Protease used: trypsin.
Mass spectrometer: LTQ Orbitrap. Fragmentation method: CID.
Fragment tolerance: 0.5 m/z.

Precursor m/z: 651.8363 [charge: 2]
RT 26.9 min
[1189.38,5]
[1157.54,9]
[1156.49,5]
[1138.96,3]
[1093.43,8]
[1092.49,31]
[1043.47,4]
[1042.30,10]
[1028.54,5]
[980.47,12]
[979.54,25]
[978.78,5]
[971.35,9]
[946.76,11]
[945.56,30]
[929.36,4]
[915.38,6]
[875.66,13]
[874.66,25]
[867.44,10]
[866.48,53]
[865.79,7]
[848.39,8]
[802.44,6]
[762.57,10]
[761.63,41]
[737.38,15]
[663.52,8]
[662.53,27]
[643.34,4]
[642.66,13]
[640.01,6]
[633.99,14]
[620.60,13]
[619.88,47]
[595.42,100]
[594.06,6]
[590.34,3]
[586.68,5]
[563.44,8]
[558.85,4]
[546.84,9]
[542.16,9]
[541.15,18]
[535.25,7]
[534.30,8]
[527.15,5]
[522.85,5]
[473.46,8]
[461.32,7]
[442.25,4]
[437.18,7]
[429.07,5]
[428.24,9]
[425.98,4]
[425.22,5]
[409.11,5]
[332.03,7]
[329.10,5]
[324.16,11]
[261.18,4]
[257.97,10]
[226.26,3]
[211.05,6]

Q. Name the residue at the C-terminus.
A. Lysine, i.e. K.

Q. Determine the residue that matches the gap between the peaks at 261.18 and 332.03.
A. The separation is 70.85, consistent with alanine (A) at residue mass 71.04.

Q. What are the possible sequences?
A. LPLIEM(ox)EEANK - 0.99

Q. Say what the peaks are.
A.
- b2, 211.05
- y2, 261.18
- b3, 324.16
- y3, 332.03
- b4, 437.18
- y4, 461.32
- y9++, 546.84
- y5, 590.34
- y10++, 595.42
- p-H2O++, 642.66
- y6, 737.38
- y7-H2O, 848.39
- y7, 866.48
- y7 13C, 867.44
- b8, 971.35
- y8, 979.54
- y8 13C, 980.47
- b9, 1042.30
- b9 13C, 1043.47
- y9, 1092.49
- y9 13C, 1093.43
- b10, 1156.49

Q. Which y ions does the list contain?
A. y2, y3, y4, y5, y6, y7, y8, y9 and y10.

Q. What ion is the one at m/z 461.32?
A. m/z 461.32 represents y4, namely the last 4 residues (EANK), charge 1+.